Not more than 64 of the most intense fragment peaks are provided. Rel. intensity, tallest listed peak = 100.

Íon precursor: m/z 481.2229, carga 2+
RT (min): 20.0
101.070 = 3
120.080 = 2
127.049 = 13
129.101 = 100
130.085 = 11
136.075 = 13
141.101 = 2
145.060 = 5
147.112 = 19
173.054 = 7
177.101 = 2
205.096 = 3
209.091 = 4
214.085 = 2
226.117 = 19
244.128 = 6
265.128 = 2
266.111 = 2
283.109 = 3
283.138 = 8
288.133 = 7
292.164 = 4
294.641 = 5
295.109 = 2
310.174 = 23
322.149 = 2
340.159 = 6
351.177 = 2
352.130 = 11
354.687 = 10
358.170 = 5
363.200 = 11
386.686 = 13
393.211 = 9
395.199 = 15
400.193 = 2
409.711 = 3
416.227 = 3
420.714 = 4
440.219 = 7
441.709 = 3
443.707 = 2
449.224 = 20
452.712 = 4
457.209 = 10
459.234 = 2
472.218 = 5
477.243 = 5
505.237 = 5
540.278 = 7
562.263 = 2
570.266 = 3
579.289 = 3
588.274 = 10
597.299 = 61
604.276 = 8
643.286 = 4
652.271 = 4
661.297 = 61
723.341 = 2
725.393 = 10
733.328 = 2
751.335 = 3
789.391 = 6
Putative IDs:
#1 GDKGFM[Oxidation]YK [almost certain]
PTMs: oxidation on M6; Theoretical neutral mass: 960.4375 Da; Precursor mass error: -6.5 ppm; Intensity explained: 80%; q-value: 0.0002; From protein: RNA methylase (Fjoh_2495, A5FH00); Position in protein: 42-49; Organism: Flavobacterium johnsoniae; Measured neutral mass: 960.431 Da; Order taken from the database: none
Ions assigned:
mz,ion
147.112,y1
310.174,y2
457.209,y3
604.276,y4
661.297,y5
789.391,y6
395.199,y6^2
452.712,y7^2
173.054,b2
358.170,b4
505.237,b5
652.271,b6
129.101,y1-18
130.085,y1-17
292.164,y2-18
393.211,y3-64
540.278,y4-64
597.299,y5-64
725.393,y6-64
363.200,y6-64^2
386.686,y6-17^2
420.714,y7-64^2
443.707,y7-18^2
283.138,b3-18
340.159,b4-18
588.274,b6-64
751.335,b7-64
145.060,a2
477.243,a5
449.224,precursor-64^2
472.218,precursor-18^2
352.130,internal GFM[Oxidation]
120.080,imm. F
136.075,imm. Y

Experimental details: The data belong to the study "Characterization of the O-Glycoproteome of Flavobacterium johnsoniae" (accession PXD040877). The sample was taken from Flavobacterium johnsoniae UW101. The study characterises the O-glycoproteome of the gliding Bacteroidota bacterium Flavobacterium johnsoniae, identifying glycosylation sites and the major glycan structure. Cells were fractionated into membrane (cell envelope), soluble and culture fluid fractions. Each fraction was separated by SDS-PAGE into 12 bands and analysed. Sample conditions: strain: UW101; material: soluble fraction; extract: SDS-PAGE gel bands, trypsin digest. Digested with trypsin. The instrument used was Orbitrap Fusion Lumos.